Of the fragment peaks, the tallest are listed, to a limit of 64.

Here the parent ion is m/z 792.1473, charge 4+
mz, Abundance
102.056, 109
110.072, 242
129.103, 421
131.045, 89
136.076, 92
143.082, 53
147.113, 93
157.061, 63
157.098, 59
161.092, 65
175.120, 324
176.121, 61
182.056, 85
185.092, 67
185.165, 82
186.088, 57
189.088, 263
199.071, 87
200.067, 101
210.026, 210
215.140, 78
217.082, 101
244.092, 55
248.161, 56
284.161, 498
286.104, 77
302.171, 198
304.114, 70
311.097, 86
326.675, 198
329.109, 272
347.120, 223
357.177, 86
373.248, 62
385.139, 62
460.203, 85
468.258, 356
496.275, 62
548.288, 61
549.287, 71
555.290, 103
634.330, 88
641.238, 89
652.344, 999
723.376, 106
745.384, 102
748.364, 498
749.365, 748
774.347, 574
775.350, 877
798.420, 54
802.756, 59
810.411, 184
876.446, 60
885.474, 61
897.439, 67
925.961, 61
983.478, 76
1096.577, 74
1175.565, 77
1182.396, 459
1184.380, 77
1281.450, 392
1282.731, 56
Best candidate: [Carbamyl]-SSELEGDTITLKPRPSADLTNSSAPSPSHK
Estimated probability: 40%
Measured neutral mass: 3164.560 Da
Fragment assignments:
m/z 147.113: y1
m/z 468.258: y4
m/z 555.290: y5
m/z 652.344: y6
m/z 326.675: y6++
m/z 723.376: y7
m/z 810.411: y8
m/z 897.439: y9
m/z 876.446: y17++
m/z 131.045: b1
m/z 347.120: b3
m/z 460.203: b4
m/z 129.103: y1-H2O
m/z 634.330: y6-H2O
m/z 200.067: b2-H2O
m/z 329.109: b3-H2O
m/z 102.056: imm E
m/z 110.072: imm H

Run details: Species sampled: Homo sapiens. Sample conditions: strain: MCF7; material: whole cell lysate; extract: affinity pull-down on immobilised UNC0965 (biotinylated UNC0638). Peptides were generated by digestion with trypsin. Data acquired on Q Exactive. Fragment m/z values are singly charged equivalents where a charge could be assigned, and as recorded otherwise.